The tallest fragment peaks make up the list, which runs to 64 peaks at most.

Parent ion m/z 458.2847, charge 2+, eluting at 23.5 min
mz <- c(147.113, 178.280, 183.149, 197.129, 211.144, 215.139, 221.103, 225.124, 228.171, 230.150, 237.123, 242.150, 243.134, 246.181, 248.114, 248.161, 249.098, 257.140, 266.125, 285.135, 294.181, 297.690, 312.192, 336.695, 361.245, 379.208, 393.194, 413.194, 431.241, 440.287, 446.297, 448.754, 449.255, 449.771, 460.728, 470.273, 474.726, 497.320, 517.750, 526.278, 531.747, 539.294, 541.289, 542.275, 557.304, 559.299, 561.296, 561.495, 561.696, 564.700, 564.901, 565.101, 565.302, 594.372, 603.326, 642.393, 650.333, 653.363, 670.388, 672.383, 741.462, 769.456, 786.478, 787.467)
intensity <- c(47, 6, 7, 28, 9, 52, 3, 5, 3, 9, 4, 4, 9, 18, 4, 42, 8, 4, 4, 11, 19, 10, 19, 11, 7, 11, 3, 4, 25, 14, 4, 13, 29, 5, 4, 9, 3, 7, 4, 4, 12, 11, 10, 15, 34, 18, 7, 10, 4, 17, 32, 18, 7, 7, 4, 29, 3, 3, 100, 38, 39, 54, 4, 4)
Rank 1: RAIESLVK (confidence 95%)
Modifications: none; Chemical formula: C40H74N12O12; Share of listed intensity explained: 42%; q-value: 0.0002; Precursor neutral mass: 914.555 Da; Order taken from the database: R1-E4
Annotated peaks: 147.113 y1 | 215.139 y4-NH3++ | 228.171 y2-H2O | 246.181 y2 | 446.297 y4 | 449.771 parent-NH3++ | 470.273 b4 | 539.294 b5-H2O | 557.304 b5 | 642.393 a6 | 653.363 b6-NH3 | 670.388 b6 | 741.462 a7 | 769.456 b7

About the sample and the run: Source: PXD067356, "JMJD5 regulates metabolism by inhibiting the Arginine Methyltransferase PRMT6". Species in the dataset: Homo sapiens and Mus musculus. Sample details: genotype: JMJD5 catalytically dead mutant. Proteolysis: trypsin. Mass spectrometer: Orbitrap Fusion Lumos. Fragmentation method: HCD.